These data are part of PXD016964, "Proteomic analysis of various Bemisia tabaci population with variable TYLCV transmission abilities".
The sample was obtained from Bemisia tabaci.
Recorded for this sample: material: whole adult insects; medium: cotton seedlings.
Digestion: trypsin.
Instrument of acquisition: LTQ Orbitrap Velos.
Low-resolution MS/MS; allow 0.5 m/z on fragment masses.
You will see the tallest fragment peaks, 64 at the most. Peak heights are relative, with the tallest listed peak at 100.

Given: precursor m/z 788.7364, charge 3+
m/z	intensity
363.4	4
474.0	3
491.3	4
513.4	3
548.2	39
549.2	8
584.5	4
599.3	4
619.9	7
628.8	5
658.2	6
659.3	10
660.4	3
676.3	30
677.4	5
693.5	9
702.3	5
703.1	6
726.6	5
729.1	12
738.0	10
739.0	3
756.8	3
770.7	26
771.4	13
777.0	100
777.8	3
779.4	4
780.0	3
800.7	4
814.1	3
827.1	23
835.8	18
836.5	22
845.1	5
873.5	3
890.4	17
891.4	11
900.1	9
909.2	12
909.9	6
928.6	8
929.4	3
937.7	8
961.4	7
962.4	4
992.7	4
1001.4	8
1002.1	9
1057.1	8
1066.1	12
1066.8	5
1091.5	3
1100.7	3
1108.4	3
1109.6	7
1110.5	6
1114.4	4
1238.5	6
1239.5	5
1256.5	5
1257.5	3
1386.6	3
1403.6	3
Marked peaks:
491.3  y4
548.2  y5 +G
676.3  y6 +Q
890.4  y8 +TL
961.4  y9 +A
1108.4  y10 +F
1114.4  b10
1256.5  b12 +AA
628.8  b12^2+
1403.6  b13 +F
702.3  b13^2+
845.1  b16^2+ +ATL
909.2  b17^2+ +Q
937.7  b18^2+ +G
1066.1  b20^2+ +QE
1109.6  b21^2+ +S
658.2  y6-H2O
659.3  y6-NH3
1091.5  y10-NH3
693.5  b13-H2O^2+
729.1  b14-H2O^2+
835.8  b16-H2O^2+
900.1  b17-H2O^2+
738.0  b14^2+ or y14-H2O^2+
549.2  y5 13C
660.4  y6-NH3 13C
677.4  y6 13C
891.4  y8 13C
962.4  y9 13C
1257.5  b12 13C
Sequence: (ac)-TDAATLEKLEAAFATLQGQESK (prob. 0.90)
Modified residues: acetylation on the N-terminus
Calculated mass: 2363.1856 Da
Error: +0.7 ppm
Matched intensity: 46%
Backbone bonds with an ion: 9 of 21
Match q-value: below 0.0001
Precursor neutral mass: 2363.187 Da
Residues whose order the peaks leave open: T1-E10, T15-L16, Q19-E20